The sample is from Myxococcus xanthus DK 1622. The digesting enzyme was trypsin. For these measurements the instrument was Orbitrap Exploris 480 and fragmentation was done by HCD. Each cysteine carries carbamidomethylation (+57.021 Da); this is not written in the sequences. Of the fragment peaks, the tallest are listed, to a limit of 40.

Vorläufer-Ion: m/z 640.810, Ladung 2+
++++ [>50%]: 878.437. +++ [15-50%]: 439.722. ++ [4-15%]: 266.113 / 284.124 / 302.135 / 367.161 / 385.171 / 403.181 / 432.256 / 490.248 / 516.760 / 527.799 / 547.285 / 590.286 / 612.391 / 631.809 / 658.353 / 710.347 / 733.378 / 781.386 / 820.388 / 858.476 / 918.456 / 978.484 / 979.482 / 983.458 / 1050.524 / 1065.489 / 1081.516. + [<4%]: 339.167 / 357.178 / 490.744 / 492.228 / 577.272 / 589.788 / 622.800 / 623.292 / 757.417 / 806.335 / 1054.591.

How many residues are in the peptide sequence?
Peptide length = 12 residues.

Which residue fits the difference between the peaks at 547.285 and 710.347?
The gap is 163.062, which matches tyrosine (Y), residue mass 163.063.

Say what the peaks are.
y4 at 432.256, y5 at 547.285, y6 at 710.347, y7 at 781.386, y8 at 878.437, y8^2 at 439.722, y9 at 979.482, y9^2 at 490.248, y10 at 1050.524, b3 at 302.135, b4 at 403.181, y10-H2O^2 at 516.760, b3-H2O at 284.124, b4-H2O at 385.171, precursor-H2O^2 at 631.809

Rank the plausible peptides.
ETATPAYDAVSR
Confidence in the match: confident
Other contenders: none

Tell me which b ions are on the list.
b3 and b4.